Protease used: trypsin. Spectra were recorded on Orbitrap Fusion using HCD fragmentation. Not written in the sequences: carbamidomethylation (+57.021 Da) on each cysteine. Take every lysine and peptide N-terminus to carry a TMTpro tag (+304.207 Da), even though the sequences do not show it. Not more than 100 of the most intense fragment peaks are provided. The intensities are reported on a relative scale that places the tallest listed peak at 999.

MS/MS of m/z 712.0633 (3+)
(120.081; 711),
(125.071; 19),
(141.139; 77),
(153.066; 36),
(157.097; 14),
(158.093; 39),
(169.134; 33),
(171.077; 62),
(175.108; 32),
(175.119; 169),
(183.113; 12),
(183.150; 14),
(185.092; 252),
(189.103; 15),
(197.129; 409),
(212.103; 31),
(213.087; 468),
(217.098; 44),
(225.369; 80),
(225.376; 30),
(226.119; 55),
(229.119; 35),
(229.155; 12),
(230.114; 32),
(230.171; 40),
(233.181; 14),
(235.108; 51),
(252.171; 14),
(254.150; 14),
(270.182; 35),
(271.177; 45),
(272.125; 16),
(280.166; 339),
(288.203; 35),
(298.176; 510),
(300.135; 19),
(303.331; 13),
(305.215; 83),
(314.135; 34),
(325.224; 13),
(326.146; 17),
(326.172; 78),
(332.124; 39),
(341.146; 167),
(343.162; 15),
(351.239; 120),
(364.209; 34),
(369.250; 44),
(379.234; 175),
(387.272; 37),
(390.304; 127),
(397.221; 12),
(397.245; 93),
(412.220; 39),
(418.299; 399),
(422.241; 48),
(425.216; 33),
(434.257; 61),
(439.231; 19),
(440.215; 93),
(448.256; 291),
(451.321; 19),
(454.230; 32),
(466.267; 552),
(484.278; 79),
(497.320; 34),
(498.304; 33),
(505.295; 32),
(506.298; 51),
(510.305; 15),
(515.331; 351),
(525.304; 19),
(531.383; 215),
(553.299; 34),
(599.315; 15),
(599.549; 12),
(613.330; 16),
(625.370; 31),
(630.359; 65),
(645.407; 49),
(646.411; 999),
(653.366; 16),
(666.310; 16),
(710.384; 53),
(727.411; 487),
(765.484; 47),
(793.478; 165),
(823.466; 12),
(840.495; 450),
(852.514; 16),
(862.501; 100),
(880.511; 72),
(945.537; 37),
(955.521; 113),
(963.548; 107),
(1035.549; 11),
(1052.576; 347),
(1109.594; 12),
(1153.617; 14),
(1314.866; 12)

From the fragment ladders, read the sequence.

For the precursor at m/z 712.0633 in charge state 3+, the neutral mass is 2133.168 Da.

y ladder, read from the C-terminal end, beginning with water plus a proton (19.018):
y1 175.119: +156.101 = R
y2 288.203: +113.084 = L/I
y3 387.272: +99.069 = V
y4 515.331: +128.059 = Q
y5 630.359: +115.028 = D
y6 727.411: +97.052 = P
y7 840.495: +113.084 = L/I
y8 955.521: +115.026 = D
y9 1052.576: +97.055 = P
y10 1153.617: +101.041 = T
From the last y ion to the whole peptide (MH+): 980.56 = a gap, not read here

b series, reading in from the N-terminus, initial value a proton (1.007):
b1 418.299: +417.292 = L/I with the terminal +304.21
b2 531.383: +113.084 = L/I
b3 646.411: +115.028 = D
b4 793.478: +147.067 = F
b5 880.511: +87.033 = S

Across the two ladders, b 880.511 to the complement of y 1153.617: 101.05 = T

Spectrum assigned to ILDFSTTPDLPDQVLR (calc. 2133.164 Da). Note that the steps do not separate L from I.

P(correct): 0.99
Ions assigned:
646.411	b3
120.081	F immonium
727.411	y6
213.087	internal-PD
840.495	y7
418.299	b1
515.331	y4
1052.576	y9
185.092	internal-PD-CO
531.383	b2
175.119	y1
341.146	internal-PDQ
793.478	b4
390.304	a1
955.521	y8
963.548	b6-H2O
862.501	b5-H2O
440.215	internal-PDQV
305.215	cleaved tag
326.172	internal-PDL
880.511	b5
630.359	y5
710.384	y6-NH3
235.108	internal-FS
765.484	a4
271.177	y2-NH3
217.098	internal-FS-H2O
158.093	y1-NH3
387.272	y3
288.203	y2
229.119	internal-LD
497.320	y4-H2O
553.299	internal-PDQVL
314.135	internal-TPD
364.209	y6^2+
498.304	y4-NH3
454.230	internal-LPDQ
666.310	internal-PDLPDQ
852.514	a5
613.330	y5-NH3
343.162	internal-DQV
1153.617	y10
823.466	y7-NH3
1035.549	y9-NH3